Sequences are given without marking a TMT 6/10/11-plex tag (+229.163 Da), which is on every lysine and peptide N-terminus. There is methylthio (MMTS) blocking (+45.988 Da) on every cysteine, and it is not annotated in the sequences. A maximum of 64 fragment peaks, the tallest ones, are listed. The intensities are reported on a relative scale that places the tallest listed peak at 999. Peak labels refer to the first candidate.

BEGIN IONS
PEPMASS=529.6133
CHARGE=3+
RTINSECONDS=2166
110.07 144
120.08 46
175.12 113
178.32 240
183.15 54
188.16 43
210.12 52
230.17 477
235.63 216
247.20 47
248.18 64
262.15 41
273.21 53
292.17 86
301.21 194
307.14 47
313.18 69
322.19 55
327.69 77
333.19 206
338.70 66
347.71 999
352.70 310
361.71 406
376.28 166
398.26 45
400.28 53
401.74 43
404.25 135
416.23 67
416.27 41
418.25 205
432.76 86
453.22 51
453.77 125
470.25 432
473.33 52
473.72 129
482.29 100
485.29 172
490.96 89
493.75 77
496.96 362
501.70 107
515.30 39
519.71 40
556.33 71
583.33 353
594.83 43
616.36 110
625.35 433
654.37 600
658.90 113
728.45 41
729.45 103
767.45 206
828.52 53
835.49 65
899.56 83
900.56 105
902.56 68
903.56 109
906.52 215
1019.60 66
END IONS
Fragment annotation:
y1 175.12
y2 262.15
y3 333.19
y4 470.25
y4++ 235.63
y5 583.33
y5++ 292.17
y6 654.37
y6++ 327.69
y7 767.45
y8++ 432.76
b1 301.21
b2 398.26
b3 485.29
b4 556.33
y4-NH3 453.22
y12-H3PO4++ 594.83
b5-H3PO4 625.35
b7-H3PO4 835.49
b8-H3PO4 906.52
b9-H3PO4 1019.60
a1 273.21
p-H3PO4+++ 496.96
AIH internal 322.19
imm(H) 110.07
tag ion 230.17
Match: APSAS[+79.9663]PLAIHASR
How sure: 99%
Formula: C63[13C]4H113N19[15N]O22P; Calculated monoisotopic mass: 1585.8180 Da; Error: +0.0 ppm; Intensity explained: 51%; Bond coverage: 12 of 12; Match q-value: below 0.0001; Protein: MICAL-like protein 1 (Micall1, Q8BGT6); Protein positions: 492-504; Organism: Mus musculus; Observed mass: 1585.818 Da; Order not fixed by the main ion series: none

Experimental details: The sample was prepared from Mus musculus. The sample: strain: C57BL/6J; material: quadriceps muscle; extract: TiO2 phosphopeptide enrichment (acetyl-lysine flow-through); sex: female; mixed groups: young, aged, aged + Corylin, pooled reference. The peptides result from digestion with trypsin. The instrument used was Orbitrap Fusion Lumos.